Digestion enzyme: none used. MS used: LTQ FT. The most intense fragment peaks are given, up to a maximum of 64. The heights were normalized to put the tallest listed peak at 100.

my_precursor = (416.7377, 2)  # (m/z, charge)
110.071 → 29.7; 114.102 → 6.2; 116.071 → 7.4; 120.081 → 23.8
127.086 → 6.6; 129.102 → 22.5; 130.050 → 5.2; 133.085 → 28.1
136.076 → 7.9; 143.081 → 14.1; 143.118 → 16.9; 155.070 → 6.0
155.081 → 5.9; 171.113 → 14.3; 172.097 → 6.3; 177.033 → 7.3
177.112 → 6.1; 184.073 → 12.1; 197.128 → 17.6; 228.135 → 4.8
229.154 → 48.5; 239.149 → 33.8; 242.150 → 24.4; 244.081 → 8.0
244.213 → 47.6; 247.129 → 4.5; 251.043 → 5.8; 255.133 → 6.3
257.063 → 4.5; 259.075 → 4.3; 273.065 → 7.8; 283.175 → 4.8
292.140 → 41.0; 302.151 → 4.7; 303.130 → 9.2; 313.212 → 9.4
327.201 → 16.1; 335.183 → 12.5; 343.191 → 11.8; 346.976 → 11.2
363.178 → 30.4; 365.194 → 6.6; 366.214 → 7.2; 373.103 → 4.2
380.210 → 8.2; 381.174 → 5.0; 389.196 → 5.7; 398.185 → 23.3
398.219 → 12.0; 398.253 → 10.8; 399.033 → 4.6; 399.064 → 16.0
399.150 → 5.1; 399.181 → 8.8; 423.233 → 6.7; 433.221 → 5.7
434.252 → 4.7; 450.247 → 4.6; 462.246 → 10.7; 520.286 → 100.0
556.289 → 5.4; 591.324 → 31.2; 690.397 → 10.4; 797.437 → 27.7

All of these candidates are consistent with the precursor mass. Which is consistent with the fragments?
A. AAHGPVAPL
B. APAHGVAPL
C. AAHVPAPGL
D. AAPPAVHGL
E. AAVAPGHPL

Selected: E, AAVAPGHPL. How many b and y ions match? 3 for A, 1 for B, 2 for C, 2 for D and 8 for E.

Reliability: high
Fragment assignments:
229.154  y2
366.214  y3
423.233  y4
520.286  y5
591.324  y6
690.397  y7
143.081  b2
242.150  b3
292.140  internal PGH
363.178  internal APGH
110.071  Imm-H